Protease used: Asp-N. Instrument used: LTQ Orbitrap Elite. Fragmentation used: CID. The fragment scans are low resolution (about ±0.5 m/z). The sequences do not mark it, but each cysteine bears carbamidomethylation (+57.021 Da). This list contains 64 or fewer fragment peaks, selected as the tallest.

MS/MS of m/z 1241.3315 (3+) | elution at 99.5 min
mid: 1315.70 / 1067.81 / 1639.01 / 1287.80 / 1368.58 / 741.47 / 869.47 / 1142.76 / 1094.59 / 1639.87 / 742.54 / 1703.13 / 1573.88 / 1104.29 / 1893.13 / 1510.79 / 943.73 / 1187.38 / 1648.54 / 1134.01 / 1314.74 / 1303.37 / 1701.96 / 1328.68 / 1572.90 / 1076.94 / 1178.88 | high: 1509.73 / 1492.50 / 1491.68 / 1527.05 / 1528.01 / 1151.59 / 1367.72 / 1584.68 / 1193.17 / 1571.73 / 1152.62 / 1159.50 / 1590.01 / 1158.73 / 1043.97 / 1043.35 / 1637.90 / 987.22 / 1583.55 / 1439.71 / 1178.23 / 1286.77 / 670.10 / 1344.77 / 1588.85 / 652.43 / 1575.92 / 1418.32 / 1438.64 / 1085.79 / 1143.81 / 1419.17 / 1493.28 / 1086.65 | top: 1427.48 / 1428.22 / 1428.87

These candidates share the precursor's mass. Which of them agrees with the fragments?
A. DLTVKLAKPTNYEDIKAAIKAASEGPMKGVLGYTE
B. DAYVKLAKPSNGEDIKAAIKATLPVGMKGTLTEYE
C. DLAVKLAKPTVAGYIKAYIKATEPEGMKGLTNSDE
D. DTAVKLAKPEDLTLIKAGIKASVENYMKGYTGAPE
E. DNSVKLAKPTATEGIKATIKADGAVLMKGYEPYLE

DLTVKLAKPTNYEDIKAAIKAASEGPMKGVLGYTE, option A. b and y ions matched in the spectrum: 24 for A, 5 for B, 2 for C, 2 for D and 3 for E.

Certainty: 99%
Fragment assignments: 741.47 b7 | 869.47 b8 | 1043.35 b19^2+ | 1067.81 y21^2+ or b10 | 1094.59 y10 | 1142.76 b21^2+ | 1151.59 y11 | 1152.62 y11 iso1 | 1178.23 b22^2+ | 1314.74 b25^2+ | 1344.77 b12 | 1367.72 y13 | 1368.58 y13 iso1 | 1427.48 y27^2+ | 1428.87 b27^2+ | 1438.64 y14 | 1439.71 y14 iso1 | 1491.68 y28^2+ | 1509.73 y15 | 1510.79 y15 iso1 | 1527.05 y29^2+ | 1571.73 b14-17 | 1572.90 b14-17 iso1 | 1583.55 y30^2+ | 1588.85 b14 | 1590.01 b14 iso1 | 1637.90 y16 | 1639.01 y16 iso1 | 1701.96 b15 | 1703.13 b15 iso1 | 1893.13 y19